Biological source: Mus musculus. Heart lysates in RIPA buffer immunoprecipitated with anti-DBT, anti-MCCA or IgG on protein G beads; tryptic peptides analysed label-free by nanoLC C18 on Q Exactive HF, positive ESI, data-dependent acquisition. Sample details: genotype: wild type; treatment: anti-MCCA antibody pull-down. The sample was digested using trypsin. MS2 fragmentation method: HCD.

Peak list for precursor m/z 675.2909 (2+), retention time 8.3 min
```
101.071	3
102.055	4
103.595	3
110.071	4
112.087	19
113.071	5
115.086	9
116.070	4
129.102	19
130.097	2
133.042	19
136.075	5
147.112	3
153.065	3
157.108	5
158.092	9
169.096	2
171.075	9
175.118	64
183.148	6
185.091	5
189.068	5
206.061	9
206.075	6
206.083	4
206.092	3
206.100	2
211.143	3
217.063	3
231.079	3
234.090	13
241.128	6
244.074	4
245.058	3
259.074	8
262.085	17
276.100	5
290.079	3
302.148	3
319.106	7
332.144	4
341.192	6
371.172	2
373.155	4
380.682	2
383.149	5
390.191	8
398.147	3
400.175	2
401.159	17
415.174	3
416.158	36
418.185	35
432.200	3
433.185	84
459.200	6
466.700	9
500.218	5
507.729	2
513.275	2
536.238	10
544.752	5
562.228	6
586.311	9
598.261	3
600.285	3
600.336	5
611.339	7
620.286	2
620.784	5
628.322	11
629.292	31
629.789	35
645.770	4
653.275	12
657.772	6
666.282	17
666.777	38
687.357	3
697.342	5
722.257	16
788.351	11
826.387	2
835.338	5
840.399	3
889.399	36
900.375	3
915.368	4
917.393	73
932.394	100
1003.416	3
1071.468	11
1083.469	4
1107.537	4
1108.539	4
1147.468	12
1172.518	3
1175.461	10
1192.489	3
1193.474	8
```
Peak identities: no assignments
Best match: no peptide assigned
Measured neutral mass: 1348.567 Da